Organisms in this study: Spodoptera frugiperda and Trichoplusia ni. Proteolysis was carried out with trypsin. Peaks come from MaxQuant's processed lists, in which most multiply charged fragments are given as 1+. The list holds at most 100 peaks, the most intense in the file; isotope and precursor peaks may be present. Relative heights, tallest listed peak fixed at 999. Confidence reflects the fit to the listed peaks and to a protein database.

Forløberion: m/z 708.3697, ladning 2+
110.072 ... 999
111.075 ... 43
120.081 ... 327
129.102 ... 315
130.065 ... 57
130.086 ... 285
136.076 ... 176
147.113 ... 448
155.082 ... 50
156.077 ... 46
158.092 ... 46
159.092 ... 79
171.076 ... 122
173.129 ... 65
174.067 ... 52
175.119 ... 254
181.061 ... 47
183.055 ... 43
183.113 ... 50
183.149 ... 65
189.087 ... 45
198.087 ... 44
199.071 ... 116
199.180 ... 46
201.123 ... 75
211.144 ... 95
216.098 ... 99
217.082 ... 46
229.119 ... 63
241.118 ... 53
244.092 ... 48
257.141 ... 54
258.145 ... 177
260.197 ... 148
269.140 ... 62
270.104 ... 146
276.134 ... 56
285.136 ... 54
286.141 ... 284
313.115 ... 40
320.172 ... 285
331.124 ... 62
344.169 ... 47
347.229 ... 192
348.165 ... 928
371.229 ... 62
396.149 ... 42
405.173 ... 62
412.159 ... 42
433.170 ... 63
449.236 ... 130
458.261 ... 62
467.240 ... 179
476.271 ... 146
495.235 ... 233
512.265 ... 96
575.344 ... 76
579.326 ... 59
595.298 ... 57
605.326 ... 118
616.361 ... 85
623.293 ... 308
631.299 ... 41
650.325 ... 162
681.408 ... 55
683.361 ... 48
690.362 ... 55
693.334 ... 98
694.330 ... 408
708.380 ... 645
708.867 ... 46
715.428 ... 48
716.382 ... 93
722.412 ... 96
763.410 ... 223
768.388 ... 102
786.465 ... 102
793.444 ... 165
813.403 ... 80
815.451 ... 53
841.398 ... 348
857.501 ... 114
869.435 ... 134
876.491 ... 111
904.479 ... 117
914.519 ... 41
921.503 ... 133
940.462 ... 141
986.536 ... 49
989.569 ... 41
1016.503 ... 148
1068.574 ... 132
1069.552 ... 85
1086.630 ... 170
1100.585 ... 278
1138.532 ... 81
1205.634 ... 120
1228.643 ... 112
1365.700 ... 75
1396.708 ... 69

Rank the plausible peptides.
1. [Gln->pyro-Glu]-QVHFQAFVESLK (0.99)

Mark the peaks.
110.072 Imm-H
348.165 b(3)
147.113 y(1)
694.330 b(6)
841.398 b(7)
120.081 Imm-F
129.102 y(1)-H2O
623.293 b(5)
130.086 y(1)-NH3
320.172 a(3)
495.235 b(4)
347.229 y(3)
467.240 a(4)
793.444 y(7)
260.197 y(2)
476.271 y(4)
940.462 b(8)
921.503 y(8)
1068.574 y(9)
1205.634 y(10)
904.479 y(8)-NH3
199.071 internal ES-H2O
722.412 y(6)
512.265 internal VHFQ
1138.532 b(10)-H2O
813.403 a(7)
575.344 y(5)
201.123 internal SL
173.129 internal SL-CO
229.119 internal VE
458.261 y(4)-H2O
595.298 a(5)
276.134 internal FQ
285.136 internal HF
257.141 internal HF-CO
183.113 a(2)
217.082 internal ES
189.087 internal ES-CO
111.075 Imm-H M+1

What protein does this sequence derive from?
SFRICE_025813 (LOC118264679, A0A2H1W9H6, Spodoptera frugiperda), residues 58 to 69.

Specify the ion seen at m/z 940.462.
At m/z 940.462: b(8), corresponding to the first 8 residues (QVHFQAFV), charge 1+.

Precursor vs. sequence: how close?
That is an error of +0.2 ppm, since the calculated m/z is 708.3695.

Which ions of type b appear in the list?
b3, b4, b5, b6, b7 and b8.